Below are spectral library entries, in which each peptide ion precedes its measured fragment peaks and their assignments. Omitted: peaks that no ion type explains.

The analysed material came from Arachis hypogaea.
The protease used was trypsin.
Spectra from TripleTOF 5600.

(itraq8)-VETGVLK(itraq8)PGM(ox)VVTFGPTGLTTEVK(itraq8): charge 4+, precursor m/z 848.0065
* [1918.124, 11] = b13-18
* [1736.029, 22] = b11
* [1636.977, 19] = b10
* [1335.850, 14] = b7
* [1033.626, 8] = y7-18
* [918.045, 13] = b12^2
* [903.531, 16] = b6
* [881.538, 28] = y5
* [790.473, 30] = b5
* [780.486, 54] = y4
* [762.466, 12] = y4-18
* [691.388, 8] = b4
* [679.422, 17] = y3
* [634.373, 8] = b3
* [550.389, 78] = y2
* [533.315, 16] = b2
* [500.256, 11] = int(PGM(ox)VV)
* [451.318, 100] = y1
* [404.280, 48] = b1
* [401.184, 20] = int(PGM(ox)V)
* [376.282, 11] = a1
* [302.115, 34] = int(PGM(ox))
* [256.128, 16] = int(GPT)
* [238.117, 30] = int(GPT-18)
ID confidence: 90%
Other possibilities: (itraq8)-VETGVLK(itraq8)P(ox)GMVVTFGPTGLTTEVK(itraq8), probability 5%